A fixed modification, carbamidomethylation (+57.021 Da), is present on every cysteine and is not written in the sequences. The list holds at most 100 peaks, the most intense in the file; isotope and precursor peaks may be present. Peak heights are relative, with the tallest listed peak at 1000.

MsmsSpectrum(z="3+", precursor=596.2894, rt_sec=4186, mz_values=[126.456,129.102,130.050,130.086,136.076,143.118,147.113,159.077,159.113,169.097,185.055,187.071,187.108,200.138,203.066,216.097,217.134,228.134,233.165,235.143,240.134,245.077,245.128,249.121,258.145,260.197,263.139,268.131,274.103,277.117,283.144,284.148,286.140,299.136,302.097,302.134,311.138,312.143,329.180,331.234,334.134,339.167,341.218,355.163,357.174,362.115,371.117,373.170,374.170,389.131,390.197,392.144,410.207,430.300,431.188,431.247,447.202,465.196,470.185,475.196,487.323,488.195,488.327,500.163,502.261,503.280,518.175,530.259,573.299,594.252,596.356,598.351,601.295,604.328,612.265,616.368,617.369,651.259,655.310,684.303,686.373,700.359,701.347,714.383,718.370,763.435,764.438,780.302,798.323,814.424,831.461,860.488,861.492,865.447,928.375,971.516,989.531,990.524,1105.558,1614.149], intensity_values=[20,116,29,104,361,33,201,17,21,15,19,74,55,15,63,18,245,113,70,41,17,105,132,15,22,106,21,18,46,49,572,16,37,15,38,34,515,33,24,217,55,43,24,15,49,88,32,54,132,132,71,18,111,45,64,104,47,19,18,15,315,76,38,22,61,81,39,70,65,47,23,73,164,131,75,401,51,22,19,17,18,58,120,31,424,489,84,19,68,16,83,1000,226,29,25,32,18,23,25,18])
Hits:
1. FYVSDADEPFEGVALK - 99%
Modified residues: none | Chemical formula: C83H119N17O27 | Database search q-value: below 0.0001 | Taxon: Sordaria macrospora | Observed mass: 1785.846 Da
Peak annotations: y8 at 860.488; a2 at 283.144; b2 at 311.138; y7 at 763.435; y6 at 616.368; immonium Y at 136.076; y5 at 487.323; internal PF-CO at 217.134; y8 13C at 861.492; y3 at 331.234; y1 at 147.113; internal PFEGVA at 601.295; internal SDAD at 389.131; internal PF at 245.128; internal EPF at 374.170; y1-H2O at 129.102; internal GVA at 228.134; b3 at 410.207; y2 at 260.197; internal DE at 245.077; y1-NH3 at 130.086; y7 13C at 764.438; b5 at 612.265; internal DA at 187.071; y6-H2O at 598.351; internal PFEGV at 530.259; b7 at 798.323; internal SD at 203.066; internal VS at 187.108; internal VSDA at 373.170; y6 13C at 617.369; internal EGVA at 357.174; internal FE at 277.117; b5-H2O at 594.252; internal SDA at 274.103; y4 at 430.300; internal YV-CO at 235.143; internal DAD at 302.097; y5 13C at 488.327; internal EGV at 286.140; internal VSD at 302.134; b2 13C at 312.143; y9-H2O at 971.516; internal GVAL at 341.218; internal YV at 263.139; internal VS-CO at 159.113; internal SD-H2O at 185.055; internal YVSD at 465.196; internal EGV-H2O at 268.131; y9 at 989.531; internal DA-CO at 159.077; a2 13C at 284.148; internal VS-H2O at 169.097; internal FE-CO at 249.121

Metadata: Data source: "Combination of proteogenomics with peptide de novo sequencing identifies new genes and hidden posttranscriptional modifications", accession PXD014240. Sample origin: Sordaria macrospora. Recorded for this sample: strain: R19027 (wild type); genotype: wild type; genome: PRJNA391581; material: mycelium; time: 7 days; medium: BMM liquid medium; method: trypsin digestion, pH 8. Cleaved with trypsin.